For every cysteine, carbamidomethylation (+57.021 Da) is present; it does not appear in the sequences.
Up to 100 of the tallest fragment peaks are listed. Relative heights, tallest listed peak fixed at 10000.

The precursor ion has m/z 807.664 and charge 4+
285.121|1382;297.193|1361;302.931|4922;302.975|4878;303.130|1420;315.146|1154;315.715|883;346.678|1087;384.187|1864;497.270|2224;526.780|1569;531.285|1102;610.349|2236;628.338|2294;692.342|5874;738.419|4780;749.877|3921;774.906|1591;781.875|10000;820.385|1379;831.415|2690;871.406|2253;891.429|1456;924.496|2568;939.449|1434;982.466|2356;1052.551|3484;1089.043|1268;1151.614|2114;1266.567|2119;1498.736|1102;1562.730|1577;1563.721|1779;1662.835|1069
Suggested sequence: SPAQILQWQVLSNTVPAKSCQAQPTTM[+15.9949]AR (98%)
Formula: C138H227N41O44S2
Theoretical neutral mass: 3226.6227 Da
Backbone bonds with an ion: 14 of 28
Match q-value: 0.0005
Protein match: Kappa-casein (CSN3, P02668)
Observed mass: 3226.627 Da
Ion assignments:
285.121 → SNT-H2O internal
297.193 → PAK internal
303.130 → SNT internal
315.146 → QW internal
346.678 → y6++
384.187 → b4+
497.270 → b5+
531.285 → y5-CH4SO+
610.349 → b6+
628.338 → y6-CH4SO+
692.342 → y6+
738.419 → b7+
749.877 → y14-CH4SO++
781.875 → y14++
820.385 → y7+
831.415 → y15++
891.429 → y8+
924.496 → b8+
982.466 → y18++
1052.551 → b9+
1151.614 → b10+
1266.567 → y11+
1498.736 → y14-CH4SO+
1562.730 → y14+
1563.721 → y14+ isotope

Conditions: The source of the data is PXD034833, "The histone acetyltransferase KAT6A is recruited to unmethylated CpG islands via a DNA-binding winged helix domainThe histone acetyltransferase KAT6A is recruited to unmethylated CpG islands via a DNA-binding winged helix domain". Material from Homo sapiens was analysed. Sample details: strain: HEK293; material: cells; extract: FLAG immunoprecipitation. Proteolysis: trypsin. Acquisition details: instrument Q Exactive HF, fragmentation HCD.